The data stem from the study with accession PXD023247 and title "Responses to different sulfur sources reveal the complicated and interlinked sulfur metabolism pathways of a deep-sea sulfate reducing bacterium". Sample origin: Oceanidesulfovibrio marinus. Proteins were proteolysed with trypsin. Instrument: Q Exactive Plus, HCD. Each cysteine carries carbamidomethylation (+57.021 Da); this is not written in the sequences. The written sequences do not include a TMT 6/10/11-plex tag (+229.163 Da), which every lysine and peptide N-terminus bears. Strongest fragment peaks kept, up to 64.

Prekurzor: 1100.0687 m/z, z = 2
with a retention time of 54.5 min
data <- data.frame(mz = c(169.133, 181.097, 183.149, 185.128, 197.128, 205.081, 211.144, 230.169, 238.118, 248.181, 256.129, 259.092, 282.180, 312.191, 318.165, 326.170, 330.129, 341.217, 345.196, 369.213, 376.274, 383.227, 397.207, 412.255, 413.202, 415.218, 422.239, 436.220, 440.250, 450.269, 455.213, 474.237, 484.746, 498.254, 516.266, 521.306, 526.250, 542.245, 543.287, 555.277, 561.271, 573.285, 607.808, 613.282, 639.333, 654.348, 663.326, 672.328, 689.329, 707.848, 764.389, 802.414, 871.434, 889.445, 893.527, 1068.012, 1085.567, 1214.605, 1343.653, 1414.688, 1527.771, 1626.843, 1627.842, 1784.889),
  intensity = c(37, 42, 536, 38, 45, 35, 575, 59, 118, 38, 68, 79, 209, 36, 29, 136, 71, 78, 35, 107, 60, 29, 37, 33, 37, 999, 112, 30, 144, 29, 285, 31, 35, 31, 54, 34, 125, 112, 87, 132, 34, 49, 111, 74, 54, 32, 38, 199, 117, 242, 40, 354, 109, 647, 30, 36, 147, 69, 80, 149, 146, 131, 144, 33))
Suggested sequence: DESGALSPVEEALVGTPIAD
Confidence in the match: 99%
Elemental formula: C92[13C]4H156N21[15N]O36
Matched intensity: 80%
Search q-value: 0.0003
Protein match: Periplasmic [NiFe] hydrogenase large subunit (DQK91_07035, A0A6P1ZIP9)
Residues: 497-516
Organism: Oceanidesulfovibrio marinus
Termini: one end was not made by the enzyme
Peaks accounted for: 169.133 PV-CO internal; 183.149 PI-CO internal; 185.128 AL internal; 197.128 PV internal; 205.081 y2; 211.144 PI internal; 230.169 tag ion; 238.118 GTP-H2O internal; 256.129 GTP internal; 259.092 EE internal; 282.180 PIA internal; 312.191 TPI internal; 318.165 y3; 326.170 PVE internal; 330.129 EEA internal; 341.217 ALVG internal; 345.196 b1; 369.213 ALSP internal; 383.227 TPIA internal; 397.207 y4-H2O; 413.202 SPVE internal; 415.218 y4; 455.213 PVEE internal; 474.237 b2; 498.254 y5-H2O; 516.266 y5; 526.250 PVEEA internal; 555.277 y6-H2O; 561.271 b3; 573.285 y6; 639.333 PVEEAL internal; 654.348 y7-H2O; 689.329 b5; 802.414 b6; 871.434 b7-H2O; 889.445 b7; 1085.567 b9; 1214.605 b10; 1343.653 b11; 1414.688 b12; 1527.771 b13; 1626.843 b14; 1627.842 b14 isotope